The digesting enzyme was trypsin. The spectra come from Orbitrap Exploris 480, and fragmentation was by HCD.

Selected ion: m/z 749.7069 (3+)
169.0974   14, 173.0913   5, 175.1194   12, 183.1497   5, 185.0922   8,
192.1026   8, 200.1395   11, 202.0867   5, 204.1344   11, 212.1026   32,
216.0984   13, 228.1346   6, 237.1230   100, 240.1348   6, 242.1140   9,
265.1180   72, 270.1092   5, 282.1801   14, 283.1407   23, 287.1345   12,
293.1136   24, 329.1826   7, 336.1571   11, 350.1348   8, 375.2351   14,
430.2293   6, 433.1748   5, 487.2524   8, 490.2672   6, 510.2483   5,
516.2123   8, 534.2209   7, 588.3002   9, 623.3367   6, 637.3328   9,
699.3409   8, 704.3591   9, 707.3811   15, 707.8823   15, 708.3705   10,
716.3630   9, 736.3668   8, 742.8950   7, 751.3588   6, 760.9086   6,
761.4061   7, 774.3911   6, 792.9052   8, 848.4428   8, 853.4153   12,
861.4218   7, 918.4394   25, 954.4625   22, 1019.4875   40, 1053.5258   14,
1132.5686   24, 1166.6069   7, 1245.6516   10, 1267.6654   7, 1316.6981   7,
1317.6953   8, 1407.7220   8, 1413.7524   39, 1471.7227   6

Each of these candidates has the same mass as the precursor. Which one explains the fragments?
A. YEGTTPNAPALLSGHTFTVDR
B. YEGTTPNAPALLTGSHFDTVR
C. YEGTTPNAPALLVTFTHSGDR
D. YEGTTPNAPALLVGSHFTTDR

YEGTTPNAPALLTGSHFDTVR (B). The number of matched b and y ions is 15 for A, 19 for B, 13 for C and 14 for D.

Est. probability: 99%
Fragment assignments:
ion	m/z
y4-NH3^2	237.1230
a2	265.1180
y9	1019.4875
y13	1413.7524
int. PN	212.1026
y8	918.4394
y10	1132.5686
b2	293.1136
int. PNA	283.1407
y13^2+i	707.8823
y13^2	707.3811
int. PAL	282.1801
int. AP	169.0974
y3	375.2351
y1	175.1194
y11	1245.6516
y5	637.3328
y12+i	1317.6953
y16^2	848.4428
b3	350.1348
y7	861.4218
y12	1316.6981
y14^2	742.8950
b5-H2O	534.2209
y6	774.3911
y11^2	623.3367
int. APA	240.1348
y4	490.2672
y9^2	510.2483
b4-H2O	433.1748